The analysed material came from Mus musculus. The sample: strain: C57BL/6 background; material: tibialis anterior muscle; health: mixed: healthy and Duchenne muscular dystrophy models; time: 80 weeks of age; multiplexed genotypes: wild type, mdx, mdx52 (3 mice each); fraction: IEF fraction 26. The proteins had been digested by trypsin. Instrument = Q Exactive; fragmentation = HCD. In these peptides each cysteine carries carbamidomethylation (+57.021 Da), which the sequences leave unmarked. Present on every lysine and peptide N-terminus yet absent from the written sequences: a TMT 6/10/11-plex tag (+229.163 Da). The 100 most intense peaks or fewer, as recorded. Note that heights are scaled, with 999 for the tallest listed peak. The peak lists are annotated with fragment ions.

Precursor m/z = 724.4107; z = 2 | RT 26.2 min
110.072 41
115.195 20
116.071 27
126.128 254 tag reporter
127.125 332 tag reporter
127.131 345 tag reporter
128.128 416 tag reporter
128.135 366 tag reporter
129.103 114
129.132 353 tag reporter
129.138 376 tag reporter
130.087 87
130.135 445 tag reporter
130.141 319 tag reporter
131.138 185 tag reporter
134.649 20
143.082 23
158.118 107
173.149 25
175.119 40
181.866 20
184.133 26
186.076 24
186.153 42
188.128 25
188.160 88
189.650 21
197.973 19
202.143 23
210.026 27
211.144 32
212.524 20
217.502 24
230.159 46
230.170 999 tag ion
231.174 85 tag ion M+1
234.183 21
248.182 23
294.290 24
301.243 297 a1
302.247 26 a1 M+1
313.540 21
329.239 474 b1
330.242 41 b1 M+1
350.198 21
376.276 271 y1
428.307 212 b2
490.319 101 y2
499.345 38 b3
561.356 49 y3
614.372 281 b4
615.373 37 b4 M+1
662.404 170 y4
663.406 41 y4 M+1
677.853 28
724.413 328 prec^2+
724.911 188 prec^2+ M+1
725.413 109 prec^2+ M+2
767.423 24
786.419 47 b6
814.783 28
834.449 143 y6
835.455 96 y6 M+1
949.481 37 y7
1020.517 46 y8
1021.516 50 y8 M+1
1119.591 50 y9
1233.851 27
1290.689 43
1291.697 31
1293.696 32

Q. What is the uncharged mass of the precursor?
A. 1446.807 Da, i.e. (m/z − 1.00728) × 2.

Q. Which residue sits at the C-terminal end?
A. Lysine (K)

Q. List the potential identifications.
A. VVAN(deam)GDTANK (prob. 99%)

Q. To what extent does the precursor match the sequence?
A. The calculated m/z equals 724.4115; accordingly, the error equals -1.1 ppm.